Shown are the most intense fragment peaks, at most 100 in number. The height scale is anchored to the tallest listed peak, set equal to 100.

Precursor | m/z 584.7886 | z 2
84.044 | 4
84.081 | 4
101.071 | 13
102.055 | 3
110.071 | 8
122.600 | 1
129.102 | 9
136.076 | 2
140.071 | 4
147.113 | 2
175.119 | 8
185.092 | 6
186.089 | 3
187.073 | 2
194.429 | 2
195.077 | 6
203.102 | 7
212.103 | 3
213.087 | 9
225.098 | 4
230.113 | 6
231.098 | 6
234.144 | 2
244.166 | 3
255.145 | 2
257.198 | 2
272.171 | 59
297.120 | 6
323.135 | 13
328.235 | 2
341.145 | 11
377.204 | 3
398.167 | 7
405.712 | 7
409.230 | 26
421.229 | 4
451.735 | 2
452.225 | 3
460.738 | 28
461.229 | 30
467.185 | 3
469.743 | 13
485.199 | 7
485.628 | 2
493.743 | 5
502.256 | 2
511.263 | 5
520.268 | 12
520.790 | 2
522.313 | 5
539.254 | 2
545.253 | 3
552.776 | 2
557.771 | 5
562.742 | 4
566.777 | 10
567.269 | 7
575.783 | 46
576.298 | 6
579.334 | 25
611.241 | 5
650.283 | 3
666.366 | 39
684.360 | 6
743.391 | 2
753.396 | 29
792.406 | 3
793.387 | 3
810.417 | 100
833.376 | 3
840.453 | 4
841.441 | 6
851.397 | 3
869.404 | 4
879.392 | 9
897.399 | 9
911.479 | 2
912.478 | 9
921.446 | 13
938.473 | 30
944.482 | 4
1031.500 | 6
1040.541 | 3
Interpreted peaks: E-H2O immonium at 84.044; Q immonium at 101.071; a1 at 102.055; H immonium at 110.071; y1 at 175.119; int(QG) at 186.089; a2 at 203.102; int(TQ-H2O) at 212.103; b2-H2O at 213.087; int(TQ) at 230.113; b2 at 231.098; y2-NH3 at 255.145; y2 at 272.171; b3-H2O at 341.145; y7++ at 377.204; b4-H2O at 398.167; y8++ at 405.712; y3 at 409.230; y9-H2O++ at 460.738; y9-NH3++ at 461.229; y9++ at 469.743; b5-H2O at 485.199; y10-H2O++ at 511.263; y10++ at 520.268; y4 at 522.313; parent-H2O++ at 575.783; y5 at 579.334; y6 at 666.366; y7 at 753.396; y8-H2O at 792.406; y8-NH3 at 793.387; y8 at 810.417; a9 at 869.404; b9-H2O at 879.392; b9 at 897.399; y9-NH3 at 921.446; y9 at 938.473
Best match: ETQGSSGLHPR (secure, 99%)
Modifications: none
Formula: C47H77N17O18
Precursor mass error: -0.5 ppm
Matched intensity: 76%
Backbone bonds with an ion: 10 of 10
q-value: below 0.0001
Precursor neutral mass: 1167.563 Da
Residues whose order the peaks leave open: none

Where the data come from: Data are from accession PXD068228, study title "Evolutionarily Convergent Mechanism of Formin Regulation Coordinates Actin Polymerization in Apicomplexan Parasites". The origin of the sample is Toxoplasma gondii ME49. Sample details: strain: ME49; extract: in-gel tryptic digest. Protein digestion was performed with trypsin. Data were collected on Orbitrap Eclipse.